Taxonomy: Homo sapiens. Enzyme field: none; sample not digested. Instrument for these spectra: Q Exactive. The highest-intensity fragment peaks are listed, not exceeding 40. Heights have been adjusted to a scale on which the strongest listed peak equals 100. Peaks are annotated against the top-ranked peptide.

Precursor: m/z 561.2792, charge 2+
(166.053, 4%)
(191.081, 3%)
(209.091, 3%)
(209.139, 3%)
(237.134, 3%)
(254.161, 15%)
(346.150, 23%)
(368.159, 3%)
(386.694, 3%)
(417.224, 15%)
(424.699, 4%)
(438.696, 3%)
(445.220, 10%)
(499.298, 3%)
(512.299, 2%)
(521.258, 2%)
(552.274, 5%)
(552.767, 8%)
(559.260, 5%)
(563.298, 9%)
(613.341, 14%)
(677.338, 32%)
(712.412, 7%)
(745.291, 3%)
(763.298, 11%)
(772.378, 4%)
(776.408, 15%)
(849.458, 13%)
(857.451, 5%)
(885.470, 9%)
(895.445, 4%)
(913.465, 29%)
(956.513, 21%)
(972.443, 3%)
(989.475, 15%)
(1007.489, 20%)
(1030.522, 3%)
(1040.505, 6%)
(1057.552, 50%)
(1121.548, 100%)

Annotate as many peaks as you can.
166.053 is y1, 191.081 is b2-H2O, 209.091 is b2, 346.150 is b3, 386.694 is b7^2+, 417.224 is a4, 445.220 is b4, 499.298 is y5-CH4SO, 552.274 is precursor-H2O^2+, 552.767 is precursor-NH3^2+, 559.260 is b5, 563.298 is y5, 613.341 is y6-CH4SO, 677.338 is y6, 712.412 is y7-CH4SO, 772.378 is b7, 776.408 is y7, 885.470 is b8, 913.465 is y8, 956.513 is b9, 1121.548 is precursor

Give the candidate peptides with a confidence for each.
[Gln->pyro-Glu]-QPHVNGRLAM[Oxidation] - 99%

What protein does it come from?
Protein phosphatase Mn(2+)-dependent 1K (PPM1K, Q8N3J5), residues 251 to 260.

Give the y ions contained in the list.
y1, y5, y6, y7 and y8.